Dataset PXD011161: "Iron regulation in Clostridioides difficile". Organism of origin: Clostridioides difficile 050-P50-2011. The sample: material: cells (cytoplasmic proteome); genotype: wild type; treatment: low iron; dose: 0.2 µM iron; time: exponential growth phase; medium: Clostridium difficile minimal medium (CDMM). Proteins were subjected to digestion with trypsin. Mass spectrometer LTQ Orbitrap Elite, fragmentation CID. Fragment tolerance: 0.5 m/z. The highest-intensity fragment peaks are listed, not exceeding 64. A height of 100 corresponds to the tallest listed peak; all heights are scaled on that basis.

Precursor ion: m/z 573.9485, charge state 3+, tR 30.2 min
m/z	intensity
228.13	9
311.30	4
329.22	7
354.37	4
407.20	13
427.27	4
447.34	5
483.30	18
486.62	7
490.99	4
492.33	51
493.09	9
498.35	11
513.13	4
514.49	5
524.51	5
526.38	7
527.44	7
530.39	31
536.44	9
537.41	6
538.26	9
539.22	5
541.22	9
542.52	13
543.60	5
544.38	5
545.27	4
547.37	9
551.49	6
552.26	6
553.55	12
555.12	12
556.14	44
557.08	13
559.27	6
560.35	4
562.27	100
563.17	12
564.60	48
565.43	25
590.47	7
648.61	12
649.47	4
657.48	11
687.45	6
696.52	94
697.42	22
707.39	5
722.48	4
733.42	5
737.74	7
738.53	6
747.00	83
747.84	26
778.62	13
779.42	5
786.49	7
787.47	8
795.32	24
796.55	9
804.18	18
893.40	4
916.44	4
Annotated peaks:
407.20  y3 +PYK
707.39  y5 +YH
893.40  y7 +GE
447.34  y7^2+
590.47  y10^2+ +KAS
696.52  y12^2+ +PD
747.00  y13^2+ +T
804.18  y14^2+ +N
536.44  y14^3+
228.13  b2 +LN
329.22  b3 +T
541.22  b5 +PD
657.48  b12^2+
787.47  b14^2+ +PY
778.62  b14-18^2+
498.35  b10-18^2+ or y13^3+
Best candidate: LNTPDKASGEYHPYK
Chance of being right: 0.99
Not ruled out: none found
Chemical formula: C77H114N20O25
Precursor error: -1.6 ppm
Intensity explained: 32%
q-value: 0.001
Precursor neutral mass: 1718.824 Da
Order not fixed by the main ion series: P4-D5, K6-S8, G9-E10, Y11-H12, P13-Y14